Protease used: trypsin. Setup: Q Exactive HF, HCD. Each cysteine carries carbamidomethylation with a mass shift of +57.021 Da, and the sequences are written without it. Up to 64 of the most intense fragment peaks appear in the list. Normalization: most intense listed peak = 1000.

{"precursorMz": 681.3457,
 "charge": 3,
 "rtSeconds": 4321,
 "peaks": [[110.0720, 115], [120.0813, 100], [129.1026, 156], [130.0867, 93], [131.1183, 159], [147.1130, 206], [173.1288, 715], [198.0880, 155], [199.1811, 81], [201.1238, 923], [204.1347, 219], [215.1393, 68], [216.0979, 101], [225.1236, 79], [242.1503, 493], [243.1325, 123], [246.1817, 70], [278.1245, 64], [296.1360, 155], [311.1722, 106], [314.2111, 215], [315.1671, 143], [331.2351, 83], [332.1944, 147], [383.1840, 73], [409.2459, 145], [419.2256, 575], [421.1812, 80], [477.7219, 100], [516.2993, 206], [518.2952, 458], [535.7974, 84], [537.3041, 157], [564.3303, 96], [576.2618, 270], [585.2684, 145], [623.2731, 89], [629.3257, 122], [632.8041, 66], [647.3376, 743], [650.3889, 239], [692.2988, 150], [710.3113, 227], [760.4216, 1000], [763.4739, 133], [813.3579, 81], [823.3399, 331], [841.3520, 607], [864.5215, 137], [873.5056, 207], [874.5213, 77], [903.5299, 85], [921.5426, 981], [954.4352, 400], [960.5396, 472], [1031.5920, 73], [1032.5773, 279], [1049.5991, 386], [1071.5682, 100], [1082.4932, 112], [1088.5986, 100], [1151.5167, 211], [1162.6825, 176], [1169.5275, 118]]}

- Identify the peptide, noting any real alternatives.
    ASHPTESMLQSLLEVSQGK (prob. 99%)

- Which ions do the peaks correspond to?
    147.11 y1
  204.13 y2
  332.19 y3
  419.23 y4
  518.30 y5
  647.34 y6
  760.42 y7
  873.51 y8
  960.54 y9
  1088.60 y10
  296.14 b3
  710.31 b7
  841.35 b8
  421.18 b8²⁺
  954.44 b9
  477.72 b9²⁺
  1082.49 b10
  1169.53 b11
  585.27 b11²⁺
  129.10 y1-H2O
  130.09 y1-NH3
  315.17 y3-NH3
  629.33 y6-H2O
  1071.57 y10-NH3
  535.80 y10-H2O²⁺
  278.12 b3-H2O
  692.30 b7-H2O
  823.34 b8-H2O
  1151.52 b11-H2O
  576.26 b11-H2O²⁺
  632.80 b12-H2O²⁺
  813.36 a8
  173.13 int. SL-CO
  198.09 int. QS-H2O
  201.12 int. SL
  215.14 int. LE-CO
  216.10 int. QS
  225.12 int. LE-H2O
  242.15 int. LQ
  243.13 int. LE
  110.07 immonium H